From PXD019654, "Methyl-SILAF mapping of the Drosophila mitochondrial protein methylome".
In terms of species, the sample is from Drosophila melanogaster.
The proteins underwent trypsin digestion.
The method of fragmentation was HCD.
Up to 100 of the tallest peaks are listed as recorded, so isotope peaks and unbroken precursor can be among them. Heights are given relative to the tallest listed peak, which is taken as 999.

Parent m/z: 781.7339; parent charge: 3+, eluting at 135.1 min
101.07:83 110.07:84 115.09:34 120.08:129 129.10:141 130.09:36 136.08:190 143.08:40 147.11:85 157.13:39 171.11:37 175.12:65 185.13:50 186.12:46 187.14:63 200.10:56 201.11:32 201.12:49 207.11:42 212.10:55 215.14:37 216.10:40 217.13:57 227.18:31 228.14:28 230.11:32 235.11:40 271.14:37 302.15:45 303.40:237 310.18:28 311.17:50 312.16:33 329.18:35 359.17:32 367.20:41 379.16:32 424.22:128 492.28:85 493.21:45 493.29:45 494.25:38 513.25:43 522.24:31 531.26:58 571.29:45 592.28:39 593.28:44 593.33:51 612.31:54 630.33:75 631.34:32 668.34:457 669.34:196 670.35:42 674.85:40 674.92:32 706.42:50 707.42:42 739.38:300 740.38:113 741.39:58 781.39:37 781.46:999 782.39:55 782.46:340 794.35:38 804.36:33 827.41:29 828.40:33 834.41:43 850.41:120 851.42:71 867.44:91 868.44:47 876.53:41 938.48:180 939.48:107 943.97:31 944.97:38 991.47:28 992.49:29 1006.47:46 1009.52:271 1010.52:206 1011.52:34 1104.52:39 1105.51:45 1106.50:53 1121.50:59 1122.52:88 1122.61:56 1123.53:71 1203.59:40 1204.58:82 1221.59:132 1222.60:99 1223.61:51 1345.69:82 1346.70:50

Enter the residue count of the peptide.
Residues: 22.

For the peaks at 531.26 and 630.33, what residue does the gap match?
Subtraction gives 99.07, which matches the residue mass of valine (V) (99.07).

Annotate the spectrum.
147.11 y_1 +K; 310.18 y_2 +Y; 367.20 y_3 +G; 424.22 y_4 +G; 571.29 y_5 +F; 668.34 y_6 +P; 739.38 y_7 +A; 867.44 y_8 +Q; 938.48 y_9 +A; 1009.52 y_10 +A; 230.11 b_3 +AGT; 329.18 b_4 +V; 531.26 b_5 +W(ox); 630.33 b_6 +V; 1122.52 b_10; 1221.59 b_11 +V; 129.10 y_1-18; 130.09 y_1-17; 850.41 y_8-17; 992.49 y_10-17; 212.10 b_3-18; 311.17 b_4-18; 513.25 b_5-18; 612.31 b_6-18; 827.41 b_8-18; 828.40 b_8-17; 1104.52 b_10-18; 1105.51 b_10-17; 1203.59 b_11-18; 101.07 a_2; 115.09 int(AA-28); 143.08 int(AA); 157.13 int(LA-28); 185.13 int(LA); 200.10 int(AQ); 201.12 int(TV); 216.10 int(NT); 271.14 int(AAQ); 302.15 int(VW(ox)); 359.17 int(PFGG); 379.16 int(NTY); 493.21 int(NTYN); 522.24 int(PFGGY); 120.08 imm(F); 136.08 imm(Y); 631.34 b_6+i; 669.34 y_6+i; 670.35 y_6+2i; 740.38 y_7+i; 741.39 y_7+2i; 851.42 y_8-17+i; 868.44 y_8+i; 939.48 y_9+i; 1010.52 y_10+i; 1011.52 y_10+2i; 1106.50 b_10-17+i; 1123.53 b_10+i; 1222.60 b_11+i; 1223.61 b_11+2i

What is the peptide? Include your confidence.
1) AGTVW(ox)VNTYNVLAAQAPFGGYK (confidence 0.90)

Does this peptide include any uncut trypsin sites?
No site was missed.